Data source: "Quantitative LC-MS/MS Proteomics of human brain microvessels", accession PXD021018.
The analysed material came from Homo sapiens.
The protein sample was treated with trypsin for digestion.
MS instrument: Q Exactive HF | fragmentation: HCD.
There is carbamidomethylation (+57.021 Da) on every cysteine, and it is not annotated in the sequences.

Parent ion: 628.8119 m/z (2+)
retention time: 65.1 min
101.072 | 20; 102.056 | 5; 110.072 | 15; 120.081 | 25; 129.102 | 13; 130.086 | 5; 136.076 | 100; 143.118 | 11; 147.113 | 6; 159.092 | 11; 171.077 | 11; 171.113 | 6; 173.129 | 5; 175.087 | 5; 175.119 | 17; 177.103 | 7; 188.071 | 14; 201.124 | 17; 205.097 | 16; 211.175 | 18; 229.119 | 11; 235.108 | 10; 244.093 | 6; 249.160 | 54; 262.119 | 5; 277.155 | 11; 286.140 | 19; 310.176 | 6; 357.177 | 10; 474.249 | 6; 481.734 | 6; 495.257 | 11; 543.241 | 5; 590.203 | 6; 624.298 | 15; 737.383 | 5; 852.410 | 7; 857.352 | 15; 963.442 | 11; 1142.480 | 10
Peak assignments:
147.113,y1 +K
310.176,y2 +Y
495.257,y4 +NA
624.298,y5 +E
737.383,y6 +I
852.410,y7 +D
277.155,b2 +YL
129.102,y1-H2O
130.086,y1-NH3
963.442,y8-NH3
481.734,y8-H2O^2+
249.160,a2
201.124,DI-CO internal
229.119,DI internal
235.108,AY internal
244.093,QD internal
357.177,LQD internal
101.072,imm(Q)
102.056,imm(E)
136.076,imm(Y)
Assignment: YLQDIENAYK (99%)
Mods: none
Elemental formula: C57H85N13O19
Monoisotopic mass: 1255.6085 Da
Explained intensity: 59%
Bond coverage: 7 of 9
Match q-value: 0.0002
Precursor neutral mass: 1255.609 Da
Specificity: one end was not made by the enzyme
Stretches of unproven order: Y1-L2, N7-A8